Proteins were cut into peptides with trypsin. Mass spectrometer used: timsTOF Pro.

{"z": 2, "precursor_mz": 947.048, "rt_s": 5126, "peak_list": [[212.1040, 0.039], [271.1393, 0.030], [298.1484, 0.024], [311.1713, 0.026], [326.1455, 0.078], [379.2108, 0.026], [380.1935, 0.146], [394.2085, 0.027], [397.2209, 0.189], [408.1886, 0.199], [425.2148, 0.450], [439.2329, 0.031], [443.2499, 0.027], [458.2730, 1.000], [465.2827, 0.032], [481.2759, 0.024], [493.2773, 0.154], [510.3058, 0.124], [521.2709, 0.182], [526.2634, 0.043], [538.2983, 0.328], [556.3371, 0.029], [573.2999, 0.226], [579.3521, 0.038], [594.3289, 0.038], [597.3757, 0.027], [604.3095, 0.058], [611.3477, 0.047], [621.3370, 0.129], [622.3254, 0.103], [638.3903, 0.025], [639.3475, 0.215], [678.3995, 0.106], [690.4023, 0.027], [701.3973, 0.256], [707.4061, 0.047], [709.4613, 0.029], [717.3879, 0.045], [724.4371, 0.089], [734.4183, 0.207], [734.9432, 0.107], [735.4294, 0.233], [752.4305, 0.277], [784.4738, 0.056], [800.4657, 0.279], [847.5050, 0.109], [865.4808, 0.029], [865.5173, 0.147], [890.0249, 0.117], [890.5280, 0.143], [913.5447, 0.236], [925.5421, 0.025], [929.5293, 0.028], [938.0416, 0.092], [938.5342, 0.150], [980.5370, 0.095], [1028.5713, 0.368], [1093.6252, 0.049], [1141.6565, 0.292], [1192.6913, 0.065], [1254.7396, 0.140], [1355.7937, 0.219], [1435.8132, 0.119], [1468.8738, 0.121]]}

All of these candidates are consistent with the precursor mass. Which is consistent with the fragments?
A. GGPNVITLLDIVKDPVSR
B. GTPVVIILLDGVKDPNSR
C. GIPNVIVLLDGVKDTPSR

Candidate A, GGPNVITLLDIVKDPVSR. Matches among the b and y ions: 25 for A, 0 for B and 1 for C.

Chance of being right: 99%
Fragment assignments:
212.1040 → b3
298.1484 → a4
311.1713 → int PNV
326.1455 → b4
397.2209 → a5
408.1886 → b5-NH3
425.2148 → b5
443.2499 → int TLLD
458.2730 → y4
510.3058 → a6
521.2709 → b6-NH3
538.2983 → b6
573.2999 → y5
611.3477 → a7
621.3370 → b7-H2O
622.3254 → b7-NH3
638.3903 → int PNVITL
639.3475 → b7
678.3995 → y12++
701.3973 → y6
724.4371 → a8
734.4183 → b8-H2O
734.9432 → y13++
752.4305 → b8
784.4738 → y14++
800.4657 → y7
847.5050 → b9-H2O
865.5173 → b9
890.0249 → y16++
890.5280 → y16++ isotope
913.5447 → y8
938.0416 → prec-H2O++
938.5342 → prec-NH3++
980.5370 → b10
1028.5713 → y9
1093.6252 → b11
1141.6565 → y10
1192.6913 → b12
1254.7396 → y11
1355.7937 → y12
1435.8132 → b14
1468.8738 → y13